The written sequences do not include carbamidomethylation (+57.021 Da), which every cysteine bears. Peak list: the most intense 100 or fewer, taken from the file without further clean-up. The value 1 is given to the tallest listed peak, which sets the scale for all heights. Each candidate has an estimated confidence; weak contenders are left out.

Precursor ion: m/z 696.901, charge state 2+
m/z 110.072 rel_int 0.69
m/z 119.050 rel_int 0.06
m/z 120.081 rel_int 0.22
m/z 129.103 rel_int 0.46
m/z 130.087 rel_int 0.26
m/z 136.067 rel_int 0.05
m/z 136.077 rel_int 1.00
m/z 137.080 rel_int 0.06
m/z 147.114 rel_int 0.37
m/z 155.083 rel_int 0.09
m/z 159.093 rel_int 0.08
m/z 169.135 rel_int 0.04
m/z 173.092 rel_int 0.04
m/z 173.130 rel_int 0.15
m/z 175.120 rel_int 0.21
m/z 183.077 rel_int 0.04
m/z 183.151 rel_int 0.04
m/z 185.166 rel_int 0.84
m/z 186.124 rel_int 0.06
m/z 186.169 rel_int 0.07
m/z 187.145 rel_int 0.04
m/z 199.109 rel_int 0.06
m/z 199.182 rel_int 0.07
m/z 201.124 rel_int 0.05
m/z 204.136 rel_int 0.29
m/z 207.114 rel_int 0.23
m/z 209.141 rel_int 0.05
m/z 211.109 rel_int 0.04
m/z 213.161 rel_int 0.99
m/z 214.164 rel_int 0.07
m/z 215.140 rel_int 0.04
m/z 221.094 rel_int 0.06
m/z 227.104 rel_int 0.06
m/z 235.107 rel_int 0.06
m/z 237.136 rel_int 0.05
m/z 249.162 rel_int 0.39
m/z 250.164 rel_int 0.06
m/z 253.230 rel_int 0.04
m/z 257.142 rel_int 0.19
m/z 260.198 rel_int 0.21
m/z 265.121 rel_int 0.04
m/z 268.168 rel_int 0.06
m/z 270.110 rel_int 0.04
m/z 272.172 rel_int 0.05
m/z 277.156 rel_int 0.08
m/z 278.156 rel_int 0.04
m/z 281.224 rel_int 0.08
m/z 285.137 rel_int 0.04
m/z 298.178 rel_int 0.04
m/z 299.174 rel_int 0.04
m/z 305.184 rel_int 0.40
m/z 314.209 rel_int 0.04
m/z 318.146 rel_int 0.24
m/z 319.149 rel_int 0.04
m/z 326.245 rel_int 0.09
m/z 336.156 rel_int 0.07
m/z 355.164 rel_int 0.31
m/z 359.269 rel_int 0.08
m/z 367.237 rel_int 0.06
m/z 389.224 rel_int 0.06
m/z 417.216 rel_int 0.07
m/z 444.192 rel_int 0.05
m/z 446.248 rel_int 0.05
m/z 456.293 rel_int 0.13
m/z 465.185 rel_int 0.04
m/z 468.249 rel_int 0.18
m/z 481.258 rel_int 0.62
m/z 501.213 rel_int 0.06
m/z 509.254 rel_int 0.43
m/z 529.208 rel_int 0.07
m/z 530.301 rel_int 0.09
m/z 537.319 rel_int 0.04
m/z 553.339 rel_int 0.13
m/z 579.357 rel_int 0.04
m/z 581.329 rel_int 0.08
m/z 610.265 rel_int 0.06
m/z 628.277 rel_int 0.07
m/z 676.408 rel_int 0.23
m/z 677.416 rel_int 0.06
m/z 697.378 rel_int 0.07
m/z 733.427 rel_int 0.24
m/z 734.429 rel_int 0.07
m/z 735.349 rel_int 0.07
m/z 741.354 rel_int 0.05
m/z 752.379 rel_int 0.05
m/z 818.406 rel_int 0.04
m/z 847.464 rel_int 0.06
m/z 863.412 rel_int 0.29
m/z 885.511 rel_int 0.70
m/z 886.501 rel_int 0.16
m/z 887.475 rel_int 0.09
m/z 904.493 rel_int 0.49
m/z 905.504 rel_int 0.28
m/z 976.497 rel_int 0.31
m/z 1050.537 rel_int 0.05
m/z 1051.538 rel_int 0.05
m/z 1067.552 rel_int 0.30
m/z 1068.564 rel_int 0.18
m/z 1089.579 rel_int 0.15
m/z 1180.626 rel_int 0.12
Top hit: VLLYGNGPGYVLK [99%]
Theoretical neutral mass: 1391.7813 Da; Backbone bonds with an ion: 10 of 12; Measured neutral mass: 1391.787 Da; Order taken from the database: V1-L2, G9-Y10
Assignments: 147.114 (y1 +K), 260.198 (y2 +L), 359.269 (y3 +V), 579.357 (y5 +GY), 676.408 (y6 +P), 733.427 (y7 +G), 847.464 (y8 +N), 904.493 (y9 +G), 1067.552 (y10 +Y), 213.161 (b2 +VL), 326.245 (b3 +L), 129.103 (y1-H2O), 130.087 (y1-NH3), 887.475 (y9-NH3), 1050.537 (y10-NH3), 185.166 (a2), 318.146 (int PGY), 417.216 (int PGYV), 530.301 (int PGYVL), 136.077 (imm. Y), 137.080 (imm. Y isotope), 186.169 (a2 isotope), 214.164 (b2 isotope), 319.149 (int PGY isotope), 677.416 (y6 isotope), 734.429 (y7 isotope), 1051.538 (y10-NH3 isotope), 1068.564 (y10 isotope)

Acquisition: Sample origin: Homo sapiens. MS2 fragmentation method: HCD.